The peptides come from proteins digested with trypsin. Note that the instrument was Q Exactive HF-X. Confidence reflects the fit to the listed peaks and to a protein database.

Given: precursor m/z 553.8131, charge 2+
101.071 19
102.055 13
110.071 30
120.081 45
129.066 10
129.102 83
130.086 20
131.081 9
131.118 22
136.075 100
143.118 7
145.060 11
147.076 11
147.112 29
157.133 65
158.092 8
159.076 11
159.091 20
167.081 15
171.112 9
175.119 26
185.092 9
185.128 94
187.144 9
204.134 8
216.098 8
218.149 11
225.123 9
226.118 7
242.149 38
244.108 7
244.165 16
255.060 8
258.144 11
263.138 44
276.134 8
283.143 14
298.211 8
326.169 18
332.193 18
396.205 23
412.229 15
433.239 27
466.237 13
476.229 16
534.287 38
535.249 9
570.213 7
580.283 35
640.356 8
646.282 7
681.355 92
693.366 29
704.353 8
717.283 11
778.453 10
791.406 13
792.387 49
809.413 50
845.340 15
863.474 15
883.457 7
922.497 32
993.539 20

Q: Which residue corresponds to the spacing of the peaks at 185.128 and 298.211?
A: The gap equals 113.083 and corresponds to leucine or isoleucine (L/I), which has a residue mass of 113.084.

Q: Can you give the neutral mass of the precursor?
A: Result 1105.612 Da; calc: (m/z − 1.00728) × 2.

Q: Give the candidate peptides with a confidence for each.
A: LALQFTTNAK, probability 0.99

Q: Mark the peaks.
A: 101.071: Q immonium | 120.081: F immonium | 129.102: y(1)-H2O | 130.086: y(1)-NH3 | 147.112: y(1) | 157.133: a(2) | 185.128: b(2) | 216.098: int(TN) | 218.149: y(2) | 242.149: int(LQ) | 276.134: int(QF) | 298.211: b(3) | 332.193: y(3) | 396.205: y(7)-H2O 2+ | 433.239: y(4) | 534.287: y(5) | 681.355: y(6) | 791.406: y(7)-H2O | 792.387: y(7)-NH3 | 809.413: y(7) | 922.497: y(8) | 993.539: y(9)

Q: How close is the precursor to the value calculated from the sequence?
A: Compared with the calculated m/z (553.8139), the error amounts to -1.4 ppm.

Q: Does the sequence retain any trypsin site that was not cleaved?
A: Missed cleavages: none.

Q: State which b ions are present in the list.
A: b2 and b3.